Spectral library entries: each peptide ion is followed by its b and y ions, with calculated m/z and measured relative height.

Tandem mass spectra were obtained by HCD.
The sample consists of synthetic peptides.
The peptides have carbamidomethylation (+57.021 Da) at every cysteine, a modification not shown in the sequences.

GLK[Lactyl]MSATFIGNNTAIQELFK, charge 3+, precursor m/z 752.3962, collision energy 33
147.113 86 = y1
171.113 27 = b2
294.181 42 = y2
407.265 27 = y3
475.271 6 = y8(2+)
536.308 32 = y4
664.366 68 = y5
674.367 8 = y12(2+)
777.451 99 = y6
848.488 100 = y7
949.535 69 = y8
1347.727 10 = y12

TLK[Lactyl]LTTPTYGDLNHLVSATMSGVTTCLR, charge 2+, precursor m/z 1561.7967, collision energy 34
175.119 15 = y1
215.139 8 = b2
288.203 3 = y2
415.255 100 = b3
528.339 20 = b4
629.387 6 = b5
650.329 1 = y5
730.435 4 = b6
806.419 6 = y7
1283.608 2 = y12
1474.741 2 = b27(2+)
1627.833 7 = b14
1740.917 6 = b15
1839.985 5 = b16
2031.995 2 = y19

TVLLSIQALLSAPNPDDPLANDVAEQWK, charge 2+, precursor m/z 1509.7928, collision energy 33
147.113 13 = y1
201.123 43 = b2
314.207 58 = b3
333.192 28 = y2
427.292 22 = b4
461.251 14 = y3
514.324 21 = b5
590.293 26 = y4
627.408 25 = b6
661.330 40 = y5
755.466 10 = b7
760.399 27 = y6
826.503 58 = b8
875.426 23 = y7
939.587 20 = b9
989.469 38 = y8
1060.506 30 = y9
1270.643 100 = y11
1385.670 19 = y12
1597.749 28 = y14
1808.845 33 = y16

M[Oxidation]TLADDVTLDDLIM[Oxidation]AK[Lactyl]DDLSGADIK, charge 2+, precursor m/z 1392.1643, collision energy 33
249.090 100 = b2
260.197 27 = y2
362.174 65 = b3
375.224 26 = y3
433.212 26 = b4
503.282 43 = y5
590.314 57 = y6
663.265 33 = b6
703.398 31 = y7
818.425 49 = y8
1133.568 51 = y10
1464.725 32 = y13

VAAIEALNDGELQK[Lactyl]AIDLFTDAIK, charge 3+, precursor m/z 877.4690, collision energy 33
147.113 51 = y1
171.113 58 = b2
242.150 100 = b3
260.197 46 = y2
331.234 14 = y3
355.234 21 = b4
446.261 14 = y4
484.277 20 = b5
547.309 29 = y5
555.314 35 = b6
668.398 14 = b7
694.377 20 = y6
807.461 28 = y7
922.488 66 = y8
1035.572 65 = y9
1083.532 25 = b11
1106.609 54 = y10
1306.725 43 = y11
1324.674 16 = b13

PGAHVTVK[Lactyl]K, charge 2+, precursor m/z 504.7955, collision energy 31
147.113 100 = y1
155.081 11 = b2
226.119 40 = b3
231.627 1 = b5(2+)
282.150 17 = b6(2+)
331.685 5 = b7(2+)
347.229 37 = y2
363.178 12 = b4
431.743 9 = b8(2+)
446.297 13 = y3
462.246 28 = b5
563.294 29 = b6
662.362 36 = b7
862.478 17 = b8

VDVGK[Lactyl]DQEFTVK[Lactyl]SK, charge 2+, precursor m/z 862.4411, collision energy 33
147.113 18 = y1
215.103 51 = b2
234.145 43 = y2
314.171 11 = b3
371.193 9 = b4
434.261 100 = y3
533.329 32 = y4
571.309 7 = b5
634.377 43 = y5
677.348 3 = y10(2+)
686.336 5 = b6
755.393 4 = y12(2+)
781.445 49 = y6
910.488 38 = y7
943.437 5 = b8
1038.547 31 = y8
1153.573 93 = y9
1353.690 14 = y10
1410.711 51 = y11
1509.780 6 = y12

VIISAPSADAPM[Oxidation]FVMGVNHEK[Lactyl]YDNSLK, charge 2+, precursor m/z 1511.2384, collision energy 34
147.113 8 = y1
213.160 100 = b2
260.197 6 = y2
326.244 13 = b3
347.229 14 = y3
413.276 21 = b4
461.272 27 = y4
484.313 10 = b5
576.299 26 = y5
739.362 22 = y6
939.478 18 = y7
1068.521 15 = y8
1205.580 21 = y9
1319.623 27 = y10
1475.713 16 = y12
1606.753 13 = y13
1705.821 9 = y14

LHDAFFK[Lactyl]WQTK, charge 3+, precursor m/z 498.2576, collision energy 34
147.113 39 = y1
219.111 8 = b4(2+)
248.160 48 = y2
251.150 48 = b2
366.177 54 = b3
366.179 54 = b6(2+)
376.219 25 = y3
381.711 6 = y5(2+)
437.214 51 = b4
466.237 9 = b7(2+)
562.298 100 = y4
584.283 71 = b5
731.351 36 = b6
762.414 42 = y5
909.483 12 = y6
931.467 10 = b7

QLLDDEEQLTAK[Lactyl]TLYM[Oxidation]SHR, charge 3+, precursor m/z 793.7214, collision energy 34
175.119 83 = y1
242.150 37 = b2
312.178 19 = y2
355.158 9 = y5(2+)
355.234 11 = b3
399.210 23 = y3
411.700 3 = y6(2+)
462.224 3 = y7(2+)
470.261 4 = b4
546.245 20 = y4
562.282 25 = y8(2+)
585.288 5 = b5
597.800 7 = y9(2+)
648.324 8 = y10(2+)
704.866 8 = y11(2+)
709.309 55 = y5
714.330 8 = b6
768.896 6 = y12(2+)
822.393 41 = y6
833.417 7 = y13(2+)
843.373 10 = b7
923.440 100 = y7
955.452 8 = y15(2+)
971.432 8 = b8
1012.965 8 = y16(2+)
1069.507 7 = y17(2+)
1123.556 54 = y8
1185.563 5 = b10
1194.594 54 = y9
1256.600 10 = b11
1295.641 68 = y10
1408.725 21 = y11
1536.784 7 = y12

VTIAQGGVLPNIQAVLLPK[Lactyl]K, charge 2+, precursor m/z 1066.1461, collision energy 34
147.113 3 = y1
201.123 15 = b2
314.207 11 = b3
347.229 13 = y2
385.245 12 = b4
444.282 100 = y3
513.303 4 = b5
557.366 20 = y4
627.346 7 = b7
670.450 13 = y5
726.414 5 = b8
769.518 6 = y6
839.499 2 = b9
840.555 7 = y7
968.614 5 = y8
1081.698 3 = y9
1163.678 1 = b12
1195.741 2 = y10
1292.794 45 = y11
1405.878 15 = y12
1504.946 2 = y13
1561.968 3 = y14
1618.989 9 = y15